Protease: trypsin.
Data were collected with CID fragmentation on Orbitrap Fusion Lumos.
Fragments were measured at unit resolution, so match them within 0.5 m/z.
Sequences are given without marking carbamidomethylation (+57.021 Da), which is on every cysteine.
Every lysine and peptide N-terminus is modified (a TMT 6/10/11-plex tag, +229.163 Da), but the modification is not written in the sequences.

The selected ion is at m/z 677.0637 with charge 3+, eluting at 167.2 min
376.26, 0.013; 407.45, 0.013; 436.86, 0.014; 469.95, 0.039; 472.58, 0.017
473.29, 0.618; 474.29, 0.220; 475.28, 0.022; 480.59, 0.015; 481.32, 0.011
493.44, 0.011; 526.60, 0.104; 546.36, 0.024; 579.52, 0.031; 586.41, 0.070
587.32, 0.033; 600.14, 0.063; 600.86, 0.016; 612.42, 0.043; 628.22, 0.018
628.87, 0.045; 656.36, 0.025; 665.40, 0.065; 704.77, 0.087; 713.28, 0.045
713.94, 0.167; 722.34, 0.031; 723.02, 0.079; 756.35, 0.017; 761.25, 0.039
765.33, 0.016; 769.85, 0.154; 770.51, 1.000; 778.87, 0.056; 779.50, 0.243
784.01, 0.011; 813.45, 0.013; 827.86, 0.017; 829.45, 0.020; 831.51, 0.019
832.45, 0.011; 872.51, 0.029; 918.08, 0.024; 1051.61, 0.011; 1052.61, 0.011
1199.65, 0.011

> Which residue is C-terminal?
Lysine, K.

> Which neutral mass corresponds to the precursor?
Using (m/z − 1.00728) × 3, the mass is 2028.169 Da.

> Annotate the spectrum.
473.29 y2 | 586.41 y3 | 546.36 y8++ | 469.95 b6++ | 1051.61 b7 | 526.60 b7++ | 600.14 b8++ | 722.34 b11++ | 778.87 b12++ | 656.36 y4-NH3 | 713.28 b11-H2O++ | 769.85 b12-H2O++ | 474.29 y2 13C | 587.32 y3 13C

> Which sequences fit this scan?
HLTVEELFGTSLPK (99%)